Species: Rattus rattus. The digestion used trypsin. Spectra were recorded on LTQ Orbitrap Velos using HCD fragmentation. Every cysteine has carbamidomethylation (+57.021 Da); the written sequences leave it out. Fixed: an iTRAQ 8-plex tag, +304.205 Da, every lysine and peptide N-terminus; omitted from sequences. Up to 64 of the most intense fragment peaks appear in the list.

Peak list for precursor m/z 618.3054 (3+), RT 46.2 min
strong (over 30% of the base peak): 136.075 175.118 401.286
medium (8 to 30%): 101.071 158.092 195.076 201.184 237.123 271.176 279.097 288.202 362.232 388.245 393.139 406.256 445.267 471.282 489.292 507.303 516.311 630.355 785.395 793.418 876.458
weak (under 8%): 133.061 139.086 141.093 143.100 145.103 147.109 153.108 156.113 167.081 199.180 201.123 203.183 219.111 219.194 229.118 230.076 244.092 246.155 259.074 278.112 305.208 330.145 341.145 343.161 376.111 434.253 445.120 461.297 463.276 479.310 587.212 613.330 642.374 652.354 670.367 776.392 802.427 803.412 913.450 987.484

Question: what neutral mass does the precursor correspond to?
Multiplying (m/z − 1.00728) by 3 gives a neutral mass of 1851.894 Da.

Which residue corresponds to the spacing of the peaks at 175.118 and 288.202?
A difference of 113.084 is observed; it matches leucine or isoleucine (L/I), residue mass 113.084.

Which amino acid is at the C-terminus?
Arginine, i.e. R.

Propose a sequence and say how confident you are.
TTYDQM[Oxidation]YNDLLR (0.99)

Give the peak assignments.
175.118 y1
288.202 y2
401.286 y3
516.311 y4
630.355 y5
793.418 y6
406.256 b1
507.303 b2
670.367 b3
785.395 b4
913.450 b5
158.092 y1-NH3
271.176 y2-NH3
613.330 y5-NH3
776.392 y6-NH3
876.458 y7-CH4SO
489.292 b2-H2O
652.354 b3-H2O
479.310 a2
642.374 a3
201.123 internal DL-CO
229.118 internal DL
230.076 internal ND
244.092 internal DQ
278.112 internal YN
279.097 internal YD
343.161 internal NDL
393.139 internal YND
101.071 immonium Q
136.075 immonium Y
305.208 cleaved tag

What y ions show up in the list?
y1, y2, y3, y4, y5 and y6.